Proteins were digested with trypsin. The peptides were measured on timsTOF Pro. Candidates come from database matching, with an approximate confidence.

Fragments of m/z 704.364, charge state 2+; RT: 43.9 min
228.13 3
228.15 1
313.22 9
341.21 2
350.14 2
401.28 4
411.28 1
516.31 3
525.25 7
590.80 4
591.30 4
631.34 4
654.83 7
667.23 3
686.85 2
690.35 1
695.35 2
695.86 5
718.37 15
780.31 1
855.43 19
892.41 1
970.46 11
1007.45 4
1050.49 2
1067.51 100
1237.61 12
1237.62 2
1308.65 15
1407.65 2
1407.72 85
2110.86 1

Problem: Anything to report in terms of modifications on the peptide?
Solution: No modifications to list.

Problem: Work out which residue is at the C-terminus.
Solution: Residue: arginine (R).

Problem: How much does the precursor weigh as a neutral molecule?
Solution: 1406.713 Da; that is (m/z − 1.00728) times 2.

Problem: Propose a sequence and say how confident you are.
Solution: VAGLPDHSDDLIR [firm]

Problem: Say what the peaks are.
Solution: y3 at 401.28; y4 at 516.31; y5 at 631.34; y6 at 718.37; y7 at 855.43; y8 at 970.46; y9 at 1067.51; y10 2+ at 590.80; y11 at 1237.61; y12 at 1308.65; y12 2+ at 654.83; b3 at 228.13; b4 at 341.21; b7 at 690.35; b9 at 892.41; b10 at 1007.45; y9-H2O 2+ at 525.25; a4 at 313.22; precursor-H2O 2+ at 695.35; precursor at 1407.72; internal-PDH at 350.14; internal-PDHSDD at 667.23; y10 2+ 13C at 591.30